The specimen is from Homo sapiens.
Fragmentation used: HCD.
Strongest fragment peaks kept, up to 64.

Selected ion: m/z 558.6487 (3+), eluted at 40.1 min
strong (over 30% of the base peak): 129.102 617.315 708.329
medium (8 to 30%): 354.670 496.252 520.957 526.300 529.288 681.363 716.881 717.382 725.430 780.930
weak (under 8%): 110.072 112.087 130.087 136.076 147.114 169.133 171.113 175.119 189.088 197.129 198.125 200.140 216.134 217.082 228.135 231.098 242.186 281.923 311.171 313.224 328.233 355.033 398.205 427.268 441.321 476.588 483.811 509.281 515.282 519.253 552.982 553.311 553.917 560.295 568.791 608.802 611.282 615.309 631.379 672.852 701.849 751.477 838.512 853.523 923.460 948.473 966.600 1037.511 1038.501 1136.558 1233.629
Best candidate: IKAKPVNSKPDSAYR (0.99)
Matched intensity: 64%
Species: Homo sapiens
Order not fixed by the main ion series: S12-Y14
Assignments:
- imm(R-NH3), 112.09
- imm(Y), 136.08
- internal PV-CO, 169.13
- y1, 175.12
- internal PV, 197.13
- internal SK-H2O, 198.13
- internal KA, 200.14
- internal SK, 216.13
- b2, 242.19
- internal PVN, 311.17
- b3, 313.22
- internal KAK, 328.23
- y6++, 354.67
- internal PVNS, 398.21
- b4, 441.32
- b9++, 483.81
- y4, 496.25
- y9++, 519.25
- y14+++, 520.96
- internal PVNSK, 526.30
- precursor-NH3+++, 552.98
- y10++, 568.79
- y11-NH3++, 608.80
- y5, 611.28
- y11++, 617.32
- y12-NH3++, 672.85
- y12++, 681.36
- y6, 708.33
- y13++, 716.88
- y13++ M+1, 717.38
- b7, 751.48
- y14++, 780.93
- b8, 838.51
- y8, 923.46
- b9, 966.60
- y9, 1037.51
- y10, 1136.56
- y11, 1233.63